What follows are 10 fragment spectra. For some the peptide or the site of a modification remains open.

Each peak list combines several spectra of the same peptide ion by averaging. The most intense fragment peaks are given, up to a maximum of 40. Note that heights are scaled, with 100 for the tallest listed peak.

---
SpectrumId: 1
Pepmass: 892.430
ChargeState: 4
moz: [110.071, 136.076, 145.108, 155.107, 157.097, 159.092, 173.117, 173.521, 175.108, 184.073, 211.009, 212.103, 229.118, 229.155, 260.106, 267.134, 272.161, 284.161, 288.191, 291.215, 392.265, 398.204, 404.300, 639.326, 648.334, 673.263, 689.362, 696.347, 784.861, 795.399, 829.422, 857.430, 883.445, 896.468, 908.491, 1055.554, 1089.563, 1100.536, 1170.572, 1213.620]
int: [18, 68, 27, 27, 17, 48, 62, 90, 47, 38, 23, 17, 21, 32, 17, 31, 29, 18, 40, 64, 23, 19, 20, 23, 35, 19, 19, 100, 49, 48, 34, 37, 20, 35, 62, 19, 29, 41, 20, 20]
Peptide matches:
#1 [iTRAQ4plex]-QPFMFIFDTGSANLWVPSVNC[Carbamidomethyl]DSIGC[Carbamidomethyl]STK[iTRAQ4plex] (90%)
Backbone bonds with an ion: 11 of 28 | Protein: Plasmepsin IV (PMIV, Q8IM16) | Protein's organism: Plasmodium falciparum
Assigned peaks: 145.108 (whole tag); 159.092 (Imm-W); 284.161 (internal VPS); 291.215 (y1); 392.265 (y2); 398.204 (internal PSVN); 639.326 (y4); 648.334 (b4); 673.263 (internal PSVNC[Carbamidomethyl]D); 696.347 (y5); 784.861 (y13^2); 795.399 (b5); 896.468 (y7); 908.491 (b6); 1055.554 (b7); 1170.572 (b8)

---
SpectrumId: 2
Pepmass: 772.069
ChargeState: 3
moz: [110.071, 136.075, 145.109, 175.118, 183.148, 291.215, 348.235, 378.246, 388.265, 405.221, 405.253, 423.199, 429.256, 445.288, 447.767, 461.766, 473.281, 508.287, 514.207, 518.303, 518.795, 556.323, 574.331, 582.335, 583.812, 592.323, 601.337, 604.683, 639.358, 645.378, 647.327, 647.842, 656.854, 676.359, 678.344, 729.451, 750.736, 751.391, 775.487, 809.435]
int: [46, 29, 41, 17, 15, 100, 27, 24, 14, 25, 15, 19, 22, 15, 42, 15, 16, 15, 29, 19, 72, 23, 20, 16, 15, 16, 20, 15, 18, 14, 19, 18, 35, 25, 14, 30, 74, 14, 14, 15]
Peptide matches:
#1 [iTRAQ4plex]-NTLTTNM[Oxidation]NLDSSSLTNRK[iTRAQ4plex] (90%)
Backbone bonds with an ion: 5 of 17
Assigned peaks: 145.109 (whole tag); 291.215 (y1); 445.288 (a3); 473.281 (b3); 518.795 (y8^2); 556.323 (b4-18); 574.331 (b4); 645.378 (y4-17); 750.736 (p-64^3); 775.487 (y5)

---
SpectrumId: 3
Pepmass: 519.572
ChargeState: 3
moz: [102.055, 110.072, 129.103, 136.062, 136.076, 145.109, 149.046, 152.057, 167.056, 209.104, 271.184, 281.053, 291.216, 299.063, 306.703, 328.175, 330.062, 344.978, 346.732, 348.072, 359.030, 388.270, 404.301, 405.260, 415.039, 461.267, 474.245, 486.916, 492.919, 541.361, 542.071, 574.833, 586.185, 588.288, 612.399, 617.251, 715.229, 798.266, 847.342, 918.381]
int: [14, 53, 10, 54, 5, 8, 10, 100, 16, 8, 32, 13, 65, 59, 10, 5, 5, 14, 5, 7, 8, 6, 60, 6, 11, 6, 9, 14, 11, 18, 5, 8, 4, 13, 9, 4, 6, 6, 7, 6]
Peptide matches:
#1 [iTRAQ4plex]-S[Phospho]NC[Carbamidomethyl]ETEAHLK[iTRAQ4plex] (99%)
Backbone bonds with an ion: 6 of 9
Assigned peaks: 102.055 (Imm-E); 110.072 (Imm-H); 145.109 (whole tag); 209.104 (internal AH); 271.184 (y3^2); 291.216 (y1); 306.703 (y4^2); 328.175 (b2-98); 404.301 (y2); 486.916 (p-98^3); 541.361 (y3); 586.185 (b3); 612.399 (y4); 617.251 (b4-98); 715.229 (b4); 798.266 (b5-18); 847.342 (b6-98); 918.381 (b7-98)

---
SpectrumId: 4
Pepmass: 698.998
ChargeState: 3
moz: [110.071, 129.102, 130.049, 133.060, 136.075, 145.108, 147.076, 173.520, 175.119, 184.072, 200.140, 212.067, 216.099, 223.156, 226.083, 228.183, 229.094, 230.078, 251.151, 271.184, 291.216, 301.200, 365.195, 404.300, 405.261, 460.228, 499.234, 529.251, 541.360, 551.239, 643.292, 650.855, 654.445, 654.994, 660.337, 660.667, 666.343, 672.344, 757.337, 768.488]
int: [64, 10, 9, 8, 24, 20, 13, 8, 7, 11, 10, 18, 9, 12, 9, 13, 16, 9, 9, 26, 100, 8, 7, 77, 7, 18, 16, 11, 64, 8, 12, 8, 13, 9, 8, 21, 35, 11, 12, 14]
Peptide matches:
#1 [iTRAQ4plex]-SNNS[Phospho]NNTNEQNIHIK[iTRAQ4plex] (90%)
Backbone bonds with an ion: 6 of 14
Assigned peaks: 110.071 (Imm-H); 145.108 (whole tag); 216.099 (internal NT); 223.156 (internal IH-28); 229.094 (internal NN); 251.151 (internal IH); 271.184 (y3^2); 291.216 (y1); 365.195 (internal NIH); 404.300 (y2); 460.228 (b3); 529.251 (b4-98); 541.360 (y3); 643.292 (b5-98); 654.445 (y4); 666.343 (p-98^3); 757.337 (b6-98); 768.488 (y5)

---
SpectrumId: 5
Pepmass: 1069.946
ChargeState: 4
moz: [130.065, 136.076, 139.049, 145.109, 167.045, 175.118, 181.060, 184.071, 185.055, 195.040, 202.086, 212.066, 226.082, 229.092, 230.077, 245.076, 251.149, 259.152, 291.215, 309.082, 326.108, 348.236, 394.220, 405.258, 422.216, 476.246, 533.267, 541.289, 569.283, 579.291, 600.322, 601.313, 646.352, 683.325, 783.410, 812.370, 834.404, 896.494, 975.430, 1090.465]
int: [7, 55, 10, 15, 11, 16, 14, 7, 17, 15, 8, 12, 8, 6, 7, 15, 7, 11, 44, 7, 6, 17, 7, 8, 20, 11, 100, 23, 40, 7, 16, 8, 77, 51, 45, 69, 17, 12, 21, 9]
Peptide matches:
#1 [iTRAQ4plex]-NYFNEYDEDDQYENNNNNNHSNNNNM[Oxidation]LHLGSVDR (90%)
Backbone bonds with an ion: 14 of 33 | Protein: Protein DOP1 homolog PFC0245c (PFC0245c, O97239) | Protein's organism: Plasmodium falciparum
Assigned peaks: 136.076 (Imm-Y); 145.109 (whole tag); 175.118 (y1); 184.071 (internal SN-18); 202.086 (internal SN); 229.092 (internal NN); 245.076 (internal DE); 251.149 (internal LH); 259.152 (b1); 394.220 (a2); 422.216 (b2); 476.246 (y4); 533.267 (y5); 541.289 (a3); 569.283 (b3); 579.291 (y10^2); 646.352 (y6); 683.325 (b4); 783.410 (y7); 812.370 (b5); 896.494 (y8); 975.430 (b6); 1090.465 (b7)

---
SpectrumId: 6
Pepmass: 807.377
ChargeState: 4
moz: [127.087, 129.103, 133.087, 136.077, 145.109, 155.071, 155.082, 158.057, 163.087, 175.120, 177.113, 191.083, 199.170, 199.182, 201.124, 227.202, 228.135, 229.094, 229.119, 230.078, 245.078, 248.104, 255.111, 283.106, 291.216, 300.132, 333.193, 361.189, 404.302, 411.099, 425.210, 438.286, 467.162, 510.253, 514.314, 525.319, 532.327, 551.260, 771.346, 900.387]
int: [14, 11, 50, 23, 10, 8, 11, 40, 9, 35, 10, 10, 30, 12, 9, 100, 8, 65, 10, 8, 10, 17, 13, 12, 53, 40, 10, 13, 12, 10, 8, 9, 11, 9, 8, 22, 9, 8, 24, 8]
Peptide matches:
#1 [iTRAQ4plex]-MSFPET[Phospho]VDEILDVSEDEGEELISFK[iTRAQ4plex] (45%)
#2 [iTRAQ4plex]-MS[Phospho]FPETVDEILDVSEDEGEELISFK[iTRAQ4plex] (10%)
#3 [iTRAQ4plex]-MSFPETVDEILDVS[Phospho]EDEGEELISFK[iTRAQ4plex] (5%)
Assigned peaks for the leading candidate: 145.109 (whole tag); 291.216 (y1); 438.286 (y2); 510.253 (b3); 525.319 (y3)

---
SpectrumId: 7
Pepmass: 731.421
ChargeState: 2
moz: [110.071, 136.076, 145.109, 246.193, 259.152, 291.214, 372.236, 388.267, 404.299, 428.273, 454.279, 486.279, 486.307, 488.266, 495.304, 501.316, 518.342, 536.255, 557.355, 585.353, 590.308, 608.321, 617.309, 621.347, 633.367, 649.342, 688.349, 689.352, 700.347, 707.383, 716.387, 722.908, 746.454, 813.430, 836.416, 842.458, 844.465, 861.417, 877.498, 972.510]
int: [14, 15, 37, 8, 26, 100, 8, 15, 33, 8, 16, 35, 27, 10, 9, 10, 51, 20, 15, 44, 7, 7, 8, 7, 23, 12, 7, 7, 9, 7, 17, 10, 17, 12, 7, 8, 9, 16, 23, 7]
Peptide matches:
#1 [iTRAQ4plex]-NINVMLDNIK[iTRAQ4plex] (99%)
Backbone bonds with an ion: 9 of 9
Assigned peaks: 145.109 (whole tag); 259.152 (b1); 291.214 (y1); 372.236 (b2); 404.299 (y2); 486.279 (b3); 501.316 (y3-17); 518.342 (y3); 557.355 (a4); 585.353 (b4); 633.367 (y4); 716.387 (b5); 722.908 (p-17^2); 746.454 (y5); 877.498 (y6)

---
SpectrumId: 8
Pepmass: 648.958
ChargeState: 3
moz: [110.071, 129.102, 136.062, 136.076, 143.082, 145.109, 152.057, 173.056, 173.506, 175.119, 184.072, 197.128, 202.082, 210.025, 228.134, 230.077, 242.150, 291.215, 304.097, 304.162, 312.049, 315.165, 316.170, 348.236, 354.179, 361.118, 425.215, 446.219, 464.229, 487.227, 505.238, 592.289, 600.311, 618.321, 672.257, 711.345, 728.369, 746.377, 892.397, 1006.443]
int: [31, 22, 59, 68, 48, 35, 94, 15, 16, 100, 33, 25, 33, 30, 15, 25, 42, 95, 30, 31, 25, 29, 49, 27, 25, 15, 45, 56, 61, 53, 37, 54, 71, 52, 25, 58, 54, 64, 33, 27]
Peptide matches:
#1 [iTRAQ4plex]-STMQGQDNIQINS[Phospho]ER (99%)
Backbone bonds with an ion: 6 of 14
Assigned peaks: 145.109 (whole tag); 175.119 (y1); 304.162 (y2); 446.219 (b3-18); 464.229 (b3); 487.227 (y4-98); 592.289 (b4); 600.311 (y5-98); 728.369 (y6-98); 892.397 (b7); 1006.443 (b8)

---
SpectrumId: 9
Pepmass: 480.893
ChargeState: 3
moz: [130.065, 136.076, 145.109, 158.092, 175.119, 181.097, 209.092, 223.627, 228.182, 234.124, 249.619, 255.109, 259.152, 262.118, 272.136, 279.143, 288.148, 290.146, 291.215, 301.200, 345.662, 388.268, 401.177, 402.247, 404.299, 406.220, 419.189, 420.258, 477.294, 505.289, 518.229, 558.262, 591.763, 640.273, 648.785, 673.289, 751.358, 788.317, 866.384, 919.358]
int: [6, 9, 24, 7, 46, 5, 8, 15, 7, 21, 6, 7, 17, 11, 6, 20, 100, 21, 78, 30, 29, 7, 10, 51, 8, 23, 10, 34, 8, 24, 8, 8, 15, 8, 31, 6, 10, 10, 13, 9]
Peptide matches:
#1 [iTRAQ4plex]-NFVMDDERDR (99%)
Backbone bonds with an ion: 8 of 9
Assigned peaks: 145.109 (whole tag); 158.092 (y1-17); 175.119 (y1); 223.627 (y3^2); 259.152 (b1); 272.136 (y2-18); 279.143 (y4-18^2); 288.148 (y4^2); 290.146 (y2); 345.662 (y5^2); 401.177 (internal DER); 406.220 (b2); 477.294 (a3); 505.289 (b3); 518.229 (y8^2); 558.262 (y4-17); 591.763 (y9^2); 673.289 (y5-17); 751.358 (b5); 788.317 (y6-17); 866.384 (b6); 919.358 (y7-17)

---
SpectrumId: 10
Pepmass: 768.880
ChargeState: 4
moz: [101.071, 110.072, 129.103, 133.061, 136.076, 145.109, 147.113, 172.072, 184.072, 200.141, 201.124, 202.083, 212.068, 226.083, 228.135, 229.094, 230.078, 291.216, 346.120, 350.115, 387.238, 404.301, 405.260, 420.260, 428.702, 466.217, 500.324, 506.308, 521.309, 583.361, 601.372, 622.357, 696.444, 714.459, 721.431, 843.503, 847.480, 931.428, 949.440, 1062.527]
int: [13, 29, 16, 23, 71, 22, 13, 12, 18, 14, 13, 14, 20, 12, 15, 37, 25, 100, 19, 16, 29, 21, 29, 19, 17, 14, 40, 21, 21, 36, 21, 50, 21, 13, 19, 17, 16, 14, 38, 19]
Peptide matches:
#1 [iTRAQ4plex]-QESNSTTGIISMNNISSNNNTVTTEK[iTRAQ4plex] (90%)
Backbone bonds with an ion: 7 of 25
Assigned peaks: 101.071 (Imm-Q); 145.109 (whole tag); 291.216 (y1); 420.260 (y2); 521.309 (y3); 622.357 (y4); 721.431 (y5); 931.428 (b8-18); 949.440 (b8); 1062.527 (b9)

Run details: Species sampled: Plasmodium falciparum. These are HCD spectra.